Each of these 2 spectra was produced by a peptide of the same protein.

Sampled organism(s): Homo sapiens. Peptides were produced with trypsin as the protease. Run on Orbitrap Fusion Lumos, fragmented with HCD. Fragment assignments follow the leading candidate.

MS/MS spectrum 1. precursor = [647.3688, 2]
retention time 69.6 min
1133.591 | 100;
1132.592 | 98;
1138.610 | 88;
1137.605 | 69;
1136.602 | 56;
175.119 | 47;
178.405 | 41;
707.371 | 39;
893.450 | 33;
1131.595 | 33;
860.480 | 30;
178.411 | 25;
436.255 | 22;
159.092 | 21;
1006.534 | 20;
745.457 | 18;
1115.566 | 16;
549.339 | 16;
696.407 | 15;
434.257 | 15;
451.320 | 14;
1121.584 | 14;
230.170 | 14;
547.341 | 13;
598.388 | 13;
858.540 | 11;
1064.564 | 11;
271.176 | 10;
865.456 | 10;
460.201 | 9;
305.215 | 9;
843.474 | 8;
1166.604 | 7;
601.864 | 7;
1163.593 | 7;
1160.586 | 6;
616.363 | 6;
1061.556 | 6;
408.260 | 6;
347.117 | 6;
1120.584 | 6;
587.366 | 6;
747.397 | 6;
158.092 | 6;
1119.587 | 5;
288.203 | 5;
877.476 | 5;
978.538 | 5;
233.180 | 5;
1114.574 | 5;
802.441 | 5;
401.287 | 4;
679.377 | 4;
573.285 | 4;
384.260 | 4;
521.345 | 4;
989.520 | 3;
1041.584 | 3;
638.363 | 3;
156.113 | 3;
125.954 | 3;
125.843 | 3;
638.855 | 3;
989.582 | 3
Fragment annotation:
y1 +R: 175.119
y2 +L: 288.203
y3 +L: 401.287
y4 +W: 587.366
y5 +C(+57.02): 747.397
y6 +L: 860.480
b1 +(+304.21)-E: 434.257
b2 +L: 547.341
b3 +C(+57.02): 707.371
b4 +W: 893.450
b5 +L: 1006.534
y1-NH3: 158.092
y2-NH3: 271.176
y3-NH3: 384.260
a3: 679.377
a4: 865.456
a5: 978.538
precursor-H2O++: 638.363
precursor-NH3++: 638.855
internal-LC(+57.02)W: 460.201
internal-LC(+57.02)WL: 573.285
imm. W: 159.092
intact tag: 305.215
Assignment: (+304.21)-ELC(+57.02)WLLR
Assignment confidence: near certain

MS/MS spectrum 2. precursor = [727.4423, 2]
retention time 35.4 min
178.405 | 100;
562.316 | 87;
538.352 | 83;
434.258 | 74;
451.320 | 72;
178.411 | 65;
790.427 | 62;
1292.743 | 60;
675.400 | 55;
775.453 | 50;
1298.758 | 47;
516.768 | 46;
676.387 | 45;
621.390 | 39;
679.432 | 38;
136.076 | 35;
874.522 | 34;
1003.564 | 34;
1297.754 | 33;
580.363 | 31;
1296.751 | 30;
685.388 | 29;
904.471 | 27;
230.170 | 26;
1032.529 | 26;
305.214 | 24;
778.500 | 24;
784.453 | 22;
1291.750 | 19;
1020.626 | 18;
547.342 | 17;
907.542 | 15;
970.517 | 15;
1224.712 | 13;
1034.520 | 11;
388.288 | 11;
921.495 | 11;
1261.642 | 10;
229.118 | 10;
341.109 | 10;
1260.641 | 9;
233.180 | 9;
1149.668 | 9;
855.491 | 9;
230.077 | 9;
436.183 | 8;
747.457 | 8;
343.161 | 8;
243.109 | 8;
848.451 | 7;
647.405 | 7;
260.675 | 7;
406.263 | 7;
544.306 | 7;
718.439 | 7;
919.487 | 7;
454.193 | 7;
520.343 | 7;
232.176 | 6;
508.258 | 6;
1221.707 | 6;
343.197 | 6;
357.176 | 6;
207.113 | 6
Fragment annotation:
y1 +K(+304.21): 451.320
y2 +E: 580.363
y3 +V: 679.432
y4 +V: 778.500
y5 +E: 907.542
y6 +L: 1020.626
b1 +(+304.21)-E: 434.258
b2 +L: 547.342
b3 +E: 676.387
b4 +V: 775.453
b5 +V: 874.522
b6 +E: 1003.564
a1: 406.263
a4: 747.457
precursor-H2O++: 718.439
intact tag: 305.214
Assignment: (+304.21)-ELEVVEK(+304.21)
Assignment confidence: near certain
Looks chimeric with: (+304.21)-EQLDNQLDAYM(+15.99)SK(+304.21) [z=3] - y2 538.352, b2 562.316, b3 675.400, y3 685.388, b4 790.427, y4 848.451, b5 904.471, y5 919.487, b6 1032.529, y6 1034.520, b8 1260.641

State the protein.
Microtubule cross-linking factor 2 (MTCL2, O94964).